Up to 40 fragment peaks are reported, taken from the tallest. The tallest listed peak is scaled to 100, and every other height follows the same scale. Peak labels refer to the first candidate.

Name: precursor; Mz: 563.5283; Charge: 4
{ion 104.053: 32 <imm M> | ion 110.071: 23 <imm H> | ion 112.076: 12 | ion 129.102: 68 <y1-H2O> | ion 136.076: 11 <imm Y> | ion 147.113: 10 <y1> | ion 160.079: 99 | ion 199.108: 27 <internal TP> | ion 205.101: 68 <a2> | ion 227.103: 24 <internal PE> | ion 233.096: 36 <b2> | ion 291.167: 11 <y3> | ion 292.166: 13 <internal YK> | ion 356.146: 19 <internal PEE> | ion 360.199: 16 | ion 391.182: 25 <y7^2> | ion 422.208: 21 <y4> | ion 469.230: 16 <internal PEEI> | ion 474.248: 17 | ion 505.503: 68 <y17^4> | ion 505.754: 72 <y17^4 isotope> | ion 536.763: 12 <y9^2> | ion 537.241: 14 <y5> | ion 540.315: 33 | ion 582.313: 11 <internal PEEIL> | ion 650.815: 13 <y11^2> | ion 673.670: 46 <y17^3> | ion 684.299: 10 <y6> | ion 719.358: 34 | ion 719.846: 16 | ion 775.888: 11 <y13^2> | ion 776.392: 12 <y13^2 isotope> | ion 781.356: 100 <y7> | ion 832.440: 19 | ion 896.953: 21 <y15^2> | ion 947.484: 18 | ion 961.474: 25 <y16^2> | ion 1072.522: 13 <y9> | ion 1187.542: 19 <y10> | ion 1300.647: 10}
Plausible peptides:
* MTPEEILHIDYKPFDMSGK (0.99)
Modified residues: none
Elemental formula: C101H155N23O31S2
Mass error: +6.2 ppm
Explained intensity: 76%
From protein: inorganic diphosphatase (ppaC, Q6M0Q0)
Position in protein: 193-211
Organism: Methanococcus maripaludis
Neutral mass: 2250.084 Da

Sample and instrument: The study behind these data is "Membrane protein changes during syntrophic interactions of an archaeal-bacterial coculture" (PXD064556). The study's record names Nitratidesulfovibrio vulgaris str. Hildenborough and Methanococcus maripaludis S2. Proteins were cut into peptides with trypsin. Acquired on Orbitrap Exploris 480 with HCD.